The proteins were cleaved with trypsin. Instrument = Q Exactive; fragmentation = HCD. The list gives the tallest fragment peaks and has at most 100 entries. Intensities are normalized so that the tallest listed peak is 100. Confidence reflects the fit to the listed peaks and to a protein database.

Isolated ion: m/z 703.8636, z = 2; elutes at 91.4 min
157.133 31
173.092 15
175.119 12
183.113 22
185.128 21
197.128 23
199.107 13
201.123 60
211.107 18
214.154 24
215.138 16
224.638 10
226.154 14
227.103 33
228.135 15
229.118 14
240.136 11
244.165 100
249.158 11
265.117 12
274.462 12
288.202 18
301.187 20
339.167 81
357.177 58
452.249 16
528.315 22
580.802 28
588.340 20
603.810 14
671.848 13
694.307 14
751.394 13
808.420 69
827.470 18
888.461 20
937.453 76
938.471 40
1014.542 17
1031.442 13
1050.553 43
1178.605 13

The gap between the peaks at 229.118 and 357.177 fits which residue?
The spacing of 128.059 matches glutamine (Q), whose residue mass is 128.059.

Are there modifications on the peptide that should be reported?
Modifications to report: none.

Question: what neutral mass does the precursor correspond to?
First m/z − 1.00728, then × 2: 1405.713 Da.

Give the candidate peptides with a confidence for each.
EVQIEGYSSGIPK (confidence 0.99)

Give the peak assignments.
y2 244.165
y6 588.340
y7 751.394
y8 808.420
y9 937.453
y10 1050.553
y11 1178.605
b2 229.118
b3 357.177
y2-18 226.154
y11-18^2 580.802
b2-18 211.107
b3-18 339.167
b4-18 452.249
a2 201.123
int. VQ 228.135

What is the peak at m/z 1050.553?
Assignment for m/z 1050.553: y10, i.e. the last 10 residues (IEGYSSGIPK), charge 1+.

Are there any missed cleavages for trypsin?
Zero missed sites.

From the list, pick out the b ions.
b2 and b3.

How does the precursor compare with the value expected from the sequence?
Theoretical m/z 703.8617; mass error +2.7 ppm.